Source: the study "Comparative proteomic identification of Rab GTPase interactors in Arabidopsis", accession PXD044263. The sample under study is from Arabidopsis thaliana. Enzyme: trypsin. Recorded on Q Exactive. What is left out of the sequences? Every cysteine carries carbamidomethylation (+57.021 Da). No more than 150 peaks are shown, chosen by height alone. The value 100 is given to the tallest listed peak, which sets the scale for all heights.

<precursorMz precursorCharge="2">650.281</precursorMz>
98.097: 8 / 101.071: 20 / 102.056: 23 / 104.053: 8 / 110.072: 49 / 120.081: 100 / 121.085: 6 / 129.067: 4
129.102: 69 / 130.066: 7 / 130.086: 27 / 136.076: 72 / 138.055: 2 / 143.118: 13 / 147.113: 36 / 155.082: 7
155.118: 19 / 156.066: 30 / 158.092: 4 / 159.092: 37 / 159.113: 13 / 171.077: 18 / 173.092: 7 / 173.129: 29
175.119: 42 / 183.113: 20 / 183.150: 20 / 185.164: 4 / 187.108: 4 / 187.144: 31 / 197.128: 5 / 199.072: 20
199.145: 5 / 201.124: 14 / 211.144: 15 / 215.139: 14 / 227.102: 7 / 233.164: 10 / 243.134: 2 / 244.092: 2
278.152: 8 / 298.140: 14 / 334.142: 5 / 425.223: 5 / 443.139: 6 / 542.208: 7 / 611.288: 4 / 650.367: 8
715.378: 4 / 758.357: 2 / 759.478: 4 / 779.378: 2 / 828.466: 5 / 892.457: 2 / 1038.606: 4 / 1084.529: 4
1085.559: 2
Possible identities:
1) [Delta:H(2)C(2)]-VGDEDFGEFMK | 0.90
Theoretical neutral mass: 1298.5489 Da
Intensity explained: 40%
Measured neutral mass: 1298.547 Da
Order not shown by the fragments: V1-G2, E4-D5, G7-E8
Labelled peaks: y1 = 147.113, y2 = 278.152, y3 = 425.223, y5 = 611.288, y6 = 758.357, b2 = 183.113, b3 = 298.140, b5 = 542.208, y1-H2O = 129.102, y1-NH3 = 130.086, a1 = 98.097, a2 = 155.118, internal FGE = 334.142, Imm-E = 102.056, Imm-M = 104.053, Imm-F = 120.081, Imm-F isotope = 121.085